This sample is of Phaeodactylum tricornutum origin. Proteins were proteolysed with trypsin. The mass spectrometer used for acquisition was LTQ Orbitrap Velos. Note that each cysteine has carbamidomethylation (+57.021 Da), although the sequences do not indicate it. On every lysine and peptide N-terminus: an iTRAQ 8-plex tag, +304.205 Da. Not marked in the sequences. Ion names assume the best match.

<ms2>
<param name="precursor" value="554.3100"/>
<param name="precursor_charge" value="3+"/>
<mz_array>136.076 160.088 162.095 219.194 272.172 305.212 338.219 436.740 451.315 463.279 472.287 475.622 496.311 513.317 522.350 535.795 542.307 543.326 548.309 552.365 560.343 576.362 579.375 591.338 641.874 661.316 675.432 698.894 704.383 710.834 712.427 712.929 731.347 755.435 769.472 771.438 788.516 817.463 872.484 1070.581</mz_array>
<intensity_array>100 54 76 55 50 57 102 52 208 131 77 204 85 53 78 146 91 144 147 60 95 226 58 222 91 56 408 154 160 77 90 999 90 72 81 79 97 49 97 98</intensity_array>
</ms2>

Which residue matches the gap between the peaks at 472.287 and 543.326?
The interval measures 71.039 and matches alanine (A), residue mass 71.037.

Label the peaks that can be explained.
ion	m/z
y2	272.172
y4	472.287
y5	543.326
y7	771.438
y8	872.484
y8²⁺	436.740
y10	1070.581
y10²⁺	535.795
b2	463.279
b3	591.338
parent-H2O³⁺	548.309
cleaved tag	305.212

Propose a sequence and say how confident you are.
SAQPTTDLASLPR - near certain, 99%

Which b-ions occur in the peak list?
b2 and b3.